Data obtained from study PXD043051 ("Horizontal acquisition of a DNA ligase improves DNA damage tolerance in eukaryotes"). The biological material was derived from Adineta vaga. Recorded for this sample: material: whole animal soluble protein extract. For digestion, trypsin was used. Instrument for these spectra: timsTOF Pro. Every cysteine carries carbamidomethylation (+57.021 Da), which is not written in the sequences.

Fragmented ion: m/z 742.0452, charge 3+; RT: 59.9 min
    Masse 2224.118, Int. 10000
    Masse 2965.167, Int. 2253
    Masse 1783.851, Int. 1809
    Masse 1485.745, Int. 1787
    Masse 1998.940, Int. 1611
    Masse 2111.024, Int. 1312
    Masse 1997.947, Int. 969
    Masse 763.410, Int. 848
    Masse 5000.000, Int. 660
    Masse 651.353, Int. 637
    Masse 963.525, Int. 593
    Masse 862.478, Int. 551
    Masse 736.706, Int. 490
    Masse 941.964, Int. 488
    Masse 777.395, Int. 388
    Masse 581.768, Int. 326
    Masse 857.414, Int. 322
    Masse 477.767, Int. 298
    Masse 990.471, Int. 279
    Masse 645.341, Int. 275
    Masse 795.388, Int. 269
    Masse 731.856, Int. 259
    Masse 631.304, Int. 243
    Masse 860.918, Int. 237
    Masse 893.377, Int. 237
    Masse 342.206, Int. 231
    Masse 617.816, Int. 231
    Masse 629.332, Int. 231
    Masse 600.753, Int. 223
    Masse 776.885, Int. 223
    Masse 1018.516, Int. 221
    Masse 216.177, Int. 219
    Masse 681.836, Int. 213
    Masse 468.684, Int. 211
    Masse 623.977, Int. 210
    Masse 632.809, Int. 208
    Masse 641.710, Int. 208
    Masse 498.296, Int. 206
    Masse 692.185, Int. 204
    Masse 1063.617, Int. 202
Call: LLDVACHDTHVTVQEFALR (prob. 99%)
Precursor error: +1.4 ppm
Bonds covered: 9 of 18
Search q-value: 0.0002
Order taken from the database: A5-H10, E15-R19
Assignments:
- 342.21: b3
- 581.77: b10^2
- 631.30: b11^2
- 763.41: y6
- 795.39: b14^2
- 862.48: y7
- 941.96: y16^2
- 963.53: y8
- 990.47: y17-H2O^2
- 1783.85: y15
- 1997.95: y17
- 1998.94: y17 13C
- 2111.02: y18
- 2224.12: parent